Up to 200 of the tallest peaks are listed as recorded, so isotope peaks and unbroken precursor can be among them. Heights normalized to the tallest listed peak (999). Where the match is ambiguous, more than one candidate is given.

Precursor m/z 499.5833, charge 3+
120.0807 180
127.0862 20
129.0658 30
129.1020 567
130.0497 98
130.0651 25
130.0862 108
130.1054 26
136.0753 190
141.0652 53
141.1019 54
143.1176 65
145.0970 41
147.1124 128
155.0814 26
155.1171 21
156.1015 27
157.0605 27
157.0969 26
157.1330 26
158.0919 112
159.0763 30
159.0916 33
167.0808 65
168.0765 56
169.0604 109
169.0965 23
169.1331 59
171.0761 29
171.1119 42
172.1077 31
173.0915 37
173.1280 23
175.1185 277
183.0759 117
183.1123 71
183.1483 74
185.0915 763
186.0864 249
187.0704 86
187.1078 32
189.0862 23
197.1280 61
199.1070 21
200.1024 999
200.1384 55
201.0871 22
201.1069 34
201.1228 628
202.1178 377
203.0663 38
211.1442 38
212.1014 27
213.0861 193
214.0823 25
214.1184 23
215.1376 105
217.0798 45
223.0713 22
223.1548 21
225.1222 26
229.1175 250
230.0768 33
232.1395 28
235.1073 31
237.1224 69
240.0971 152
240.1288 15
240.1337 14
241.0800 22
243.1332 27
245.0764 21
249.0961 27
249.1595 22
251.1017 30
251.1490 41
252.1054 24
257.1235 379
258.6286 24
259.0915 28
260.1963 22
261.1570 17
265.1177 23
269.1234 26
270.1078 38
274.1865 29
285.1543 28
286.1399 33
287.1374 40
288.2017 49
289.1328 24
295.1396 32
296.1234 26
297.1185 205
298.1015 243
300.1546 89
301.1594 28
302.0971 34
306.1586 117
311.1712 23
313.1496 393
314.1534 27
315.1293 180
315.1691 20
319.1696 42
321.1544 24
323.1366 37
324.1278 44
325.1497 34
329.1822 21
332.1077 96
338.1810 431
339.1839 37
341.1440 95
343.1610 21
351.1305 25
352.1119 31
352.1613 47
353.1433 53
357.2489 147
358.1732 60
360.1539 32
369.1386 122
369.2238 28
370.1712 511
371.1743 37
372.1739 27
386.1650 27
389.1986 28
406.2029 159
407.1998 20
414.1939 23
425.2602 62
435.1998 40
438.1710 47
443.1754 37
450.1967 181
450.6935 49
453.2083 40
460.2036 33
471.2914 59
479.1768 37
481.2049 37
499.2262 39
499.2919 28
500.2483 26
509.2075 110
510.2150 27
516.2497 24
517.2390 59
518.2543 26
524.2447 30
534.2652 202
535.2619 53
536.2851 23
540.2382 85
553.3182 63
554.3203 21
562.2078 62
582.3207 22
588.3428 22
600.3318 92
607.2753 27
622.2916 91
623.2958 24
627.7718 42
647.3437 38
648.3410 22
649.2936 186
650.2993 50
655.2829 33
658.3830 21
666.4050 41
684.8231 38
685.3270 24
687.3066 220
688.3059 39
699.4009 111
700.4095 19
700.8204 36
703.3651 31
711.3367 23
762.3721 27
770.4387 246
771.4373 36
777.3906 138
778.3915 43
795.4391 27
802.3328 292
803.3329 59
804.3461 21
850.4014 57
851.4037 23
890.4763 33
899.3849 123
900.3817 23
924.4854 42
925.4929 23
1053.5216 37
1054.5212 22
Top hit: KSEDFIKDVEMR 90%
Elemental formula: C64H105N17O22S
Calculated mass: 1495.7341 Da
Intensity explained: 11%
From protein: Ubiquitin carboxyl-terminal hydrolase 42 (Usp42, B2RQC2)
Position in protein: 1254-1265
Observed mass: 1495.728 Da
Stretches of unproven order: S2-E3
Fragment ions:
175.12,y1+
534.27,y4+
649.29,y5+
120.08,immonium F
777.39,y6+
306.16,y2+
158.09,y1-NH3+
517.24,y4-NH3+
650.30,y5+ 13C
352.16,b6-NH3++
778.39,y6+ 13C
435.20,y3+
684.82,y11++
173.09,b3++
443.18,b4-NH3+
325.15,y5++
890.48,y7+
460.20,b4+
389.20,y6++
607.28,b5+
516.25,y4-H2O+
685.33,y11++ 13C
289.13,y2-NH3+
258.63,y4-H2O++
199.11,b2-NH3+

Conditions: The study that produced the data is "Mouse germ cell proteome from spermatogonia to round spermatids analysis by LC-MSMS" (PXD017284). The sample material stems from Mus musculus. Recorded for this sample: material: male germ cells; time: round spermatids; fraction: fraction 1. Proteins were proteolysed with trypsin. The measurements used Q Exactive HF as the mass spectrometer and HCD for fragmentation.